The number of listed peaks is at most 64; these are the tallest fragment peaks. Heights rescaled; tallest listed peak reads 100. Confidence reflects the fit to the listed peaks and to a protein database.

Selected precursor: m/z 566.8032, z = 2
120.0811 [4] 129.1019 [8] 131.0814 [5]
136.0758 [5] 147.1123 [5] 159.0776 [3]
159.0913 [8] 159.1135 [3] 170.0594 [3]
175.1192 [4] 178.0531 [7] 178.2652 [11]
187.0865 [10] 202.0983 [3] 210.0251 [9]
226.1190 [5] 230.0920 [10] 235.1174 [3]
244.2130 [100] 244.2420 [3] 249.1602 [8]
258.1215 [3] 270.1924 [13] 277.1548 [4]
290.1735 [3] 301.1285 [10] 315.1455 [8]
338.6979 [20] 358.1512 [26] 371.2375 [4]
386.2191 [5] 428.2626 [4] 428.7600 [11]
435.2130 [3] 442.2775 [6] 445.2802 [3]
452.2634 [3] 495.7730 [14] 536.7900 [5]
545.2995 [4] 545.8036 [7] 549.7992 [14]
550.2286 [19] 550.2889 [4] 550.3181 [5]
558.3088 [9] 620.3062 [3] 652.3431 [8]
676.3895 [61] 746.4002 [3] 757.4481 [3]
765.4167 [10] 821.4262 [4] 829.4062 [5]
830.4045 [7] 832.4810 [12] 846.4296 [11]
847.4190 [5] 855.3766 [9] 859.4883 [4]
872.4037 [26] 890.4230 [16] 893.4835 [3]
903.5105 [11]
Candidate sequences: {"[Carbamyl]-WAGVPHAPVR": 0.90}
Modified residues: carbamylation on the N-terminus
Formula: C52H77N17O12
Error: -1.7 ppm
Matched intensity: 29%
Bonds covered: 8 of 9
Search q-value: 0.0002
Protein match: Urocanate hydratase (Uroc1, Q8VC12)
Position in protein: 23-32
Organism: Mus musculus
Observed mass: 1131.592 Da
Stretches of unproven order: P8-V9
Ion assignments: 175.1192 y_1 | 371.2375 y_3 | 442.2775 y_4 | 290.1735 y_5²⁺ | 676.3895 y_6 | 338.6979 y_6²⁺ | 832.4810 y_8 | 903.5105 y_9 | 452.2634 y_9²⁺ | 230.0920 b_1 | 301.1285 b_2 | 358.1512 b_3 | 202.0983 a_1 | 159.0913 W immonium

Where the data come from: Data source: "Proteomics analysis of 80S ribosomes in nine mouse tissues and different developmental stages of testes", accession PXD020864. The sample material stems from Mus musculus. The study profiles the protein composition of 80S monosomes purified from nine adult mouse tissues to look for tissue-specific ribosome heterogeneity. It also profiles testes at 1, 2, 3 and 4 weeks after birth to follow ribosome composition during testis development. Sample conditions: material: liver; time: adult; extract: 80S ribosome (monosome) proteins. The protein sample was treated with trypsin for digestion. MS instrument: Orbitrap Fusion Lumos | fragmentation: HCD.